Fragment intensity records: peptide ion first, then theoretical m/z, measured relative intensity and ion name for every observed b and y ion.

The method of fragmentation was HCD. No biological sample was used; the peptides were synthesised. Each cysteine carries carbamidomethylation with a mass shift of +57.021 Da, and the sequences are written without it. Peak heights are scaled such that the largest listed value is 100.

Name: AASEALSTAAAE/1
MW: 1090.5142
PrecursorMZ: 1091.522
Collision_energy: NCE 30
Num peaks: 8
230.1135 17 b3
290.1347 15 y3
359.1561 57 b4
430.1932 100 b5
543.2773 92 b6
731.3570 28 b8
802.3941 29 b9
873.4312 24 b10

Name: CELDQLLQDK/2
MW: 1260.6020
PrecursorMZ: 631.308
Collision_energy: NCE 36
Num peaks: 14
147.1128 22 y1
262.1397 42 y2
290.0805 100 b2
390.1983 36 y3
403.1646 24 b3
503.2824 53 y4
518.1915 12 b4
616.3665 26 y5
646.2501 2 b5
744.4250 15 y6
759.3342 2 b6
859.4520 41 y7
972.5360 37 y8
1101.5786 5 y9

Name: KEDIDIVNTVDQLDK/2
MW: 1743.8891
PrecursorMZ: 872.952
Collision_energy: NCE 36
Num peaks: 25
147.1128 45 y1
258.1448 33 b2
262.1397 89 y2
373.1718 82 b3
375.2238 44 y3
486.2558 100 b4
503.2824 58 y4
514.7666 5 b9++
601.2828 85 b5
618.3093 88 y5
714.3668 48 b6
717.3777 32 y6
813.4352 44 b7
818.4254 39 y7
927.4782 20 b8
932.4683 68 y8
1028.5259 20 b9
1031.5367 76 y9
1127.5942 5 b10
1144.6208 26 y10
1242.6212 18 b11
1259.6478 45 y11
1372.7318 8 y12
1487.7588 8 y13
1616.8014 8 y14

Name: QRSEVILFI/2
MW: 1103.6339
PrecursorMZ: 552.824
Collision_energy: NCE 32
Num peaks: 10
132.1019 12 y1
279.1703 45 y2
300.6586 1 b5++
357.2007 4 b6++
413.7427 2 b7++
501.2416 7 b4
600.3100 34 b5
713.3940 80 b6
826.4781 100 b7
973.5466 20 b8

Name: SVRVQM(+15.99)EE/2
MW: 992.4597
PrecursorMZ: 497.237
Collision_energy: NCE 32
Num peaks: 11
148.0604 46 y1
187.1077 13 b2
285.6715 23 b5++
343.2088 40 b3
359.1892 21 b6++
424.1384 16 y3
442.2773 22 b4
570.3358 100 b5
717.3712 51 b6
807.3665 26 y6
846.4138 37 b7

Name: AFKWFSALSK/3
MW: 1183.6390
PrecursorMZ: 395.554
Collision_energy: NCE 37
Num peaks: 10
147.1128 37 y1
219.1128 5 b2
234.1448 100 y2
326.6869 5 y6++
347.2289 30 y3
418.2660 23 y4
505.2980 27 y5
533.2871 9 b4
652.3665 14 y6
838.4457 10 y7

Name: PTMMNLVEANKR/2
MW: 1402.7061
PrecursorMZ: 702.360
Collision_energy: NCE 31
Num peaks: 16
175.1190 67 y1
199.1077 56 b2
330.1482 56 b3
488.2939 33 y4
537.7899 11 y9++
575.2316 22 b5
603.3101 44 y10++
617.3365 78 y5
653.8339 44 y11++
688.3157 22 b6
716.4050 100 y6
829.4890 56 y7
943.5320 100 y8
1074.5724 89 y9
1205.6129 56 y10
1306.6606 33 y11

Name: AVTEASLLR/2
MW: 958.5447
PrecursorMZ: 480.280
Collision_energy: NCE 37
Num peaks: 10
171.1128 34 b2
175.1190 37 y1
272.1605 9 b3
288.2030 10 y2
401.2031 2 b4
401.2871 8 y3
488.3191 33 y4
559.3562 100 y5
688.3988 36 y6
789.4465 96 y7

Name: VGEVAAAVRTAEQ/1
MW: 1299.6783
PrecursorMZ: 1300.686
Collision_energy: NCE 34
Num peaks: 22
147.0764 2 y1
157.0972 2 b2
276.1190 2 y2
286.1397 24 b3
385.2082 8 b4
448.2038 5 y4
456.2453 15 b5
527.2824 30 b6
598.3195 49 b7
604.3049 11 y5
697.3879 14 b8
703.3734 8 y6
774.4105 9 y7
845.4476 10 y8
853.4890 37 b9
916.4847 7 y9
954.5367 12 b10
1015.5531 60 y10
1025.5739 7 b11
1144.5957 5 y11
1154.6165 100 b12
1201.6172 2 y12